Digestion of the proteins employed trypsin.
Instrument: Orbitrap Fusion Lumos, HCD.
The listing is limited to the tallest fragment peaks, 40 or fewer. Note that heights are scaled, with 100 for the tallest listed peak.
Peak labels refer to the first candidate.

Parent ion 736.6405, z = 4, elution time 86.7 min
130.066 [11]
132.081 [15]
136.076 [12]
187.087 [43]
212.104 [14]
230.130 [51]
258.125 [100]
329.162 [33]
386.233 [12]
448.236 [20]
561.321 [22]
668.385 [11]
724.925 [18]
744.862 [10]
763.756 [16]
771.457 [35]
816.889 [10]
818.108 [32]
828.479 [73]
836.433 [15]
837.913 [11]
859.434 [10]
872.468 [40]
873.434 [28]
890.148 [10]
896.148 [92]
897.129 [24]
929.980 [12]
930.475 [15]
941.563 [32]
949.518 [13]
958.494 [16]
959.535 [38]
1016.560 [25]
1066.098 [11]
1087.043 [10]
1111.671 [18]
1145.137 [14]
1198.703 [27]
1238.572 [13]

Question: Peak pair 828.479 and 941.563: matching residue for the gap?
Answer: The match is leucine or isoleucine (L/I): gap 113.084, residue mass 113.084.

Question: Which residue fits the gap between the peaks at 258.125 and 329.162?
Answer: Gap 71.037: alanine (A), residue mass 71.037.

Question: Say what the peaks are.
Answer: y_3 +IC[Carbamidomethyl]R (448.236), y_4 +L (561.321), y_6 +PL (771.457), y_6^2 (386.233), y_7 +G (828.479), y_8 +I (941.563), y_10 +GL (1111.671), y_11 +S (1198.703), y_12^2 +H (668.385), y_13^2 +I (724.925), y_17^2 (959.535), y_18^2 +N (1016.560), y_19^2 +V (1066.098), y_21^2 +SA (1145.137), y_21^3 (763.756), y_22^3 +Y (818.108), y_23^3 +Y (872.468), y_24^3 +A (896.148), b_2 +AW (258.125), b_3 +A (329.162), b_20^2 (1087.043), a_2 (230.130), int(NP) (212.104), Imm-Y (136.076)

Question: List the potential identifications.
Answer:
* AWAYYSAVNPEKDIHSGLIGPLLIC[Carbamidomethyl]R, 0.99

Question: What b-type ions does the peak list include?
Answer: b2, b3 and b20.

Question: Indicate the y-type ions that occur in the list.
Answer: y3, y4, y6, y7, y8, y10, y11, y12, y13, y17, y18, y19, y21, y22, y23 and y24.

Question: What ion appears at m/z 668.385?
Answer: The ion y_12^2 gives the peak at m/z 668.385; it corresponds to the last 12 residues (HSGLIGPLLICR), charge 2+.

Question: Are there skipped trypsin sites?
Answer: 1, after K12.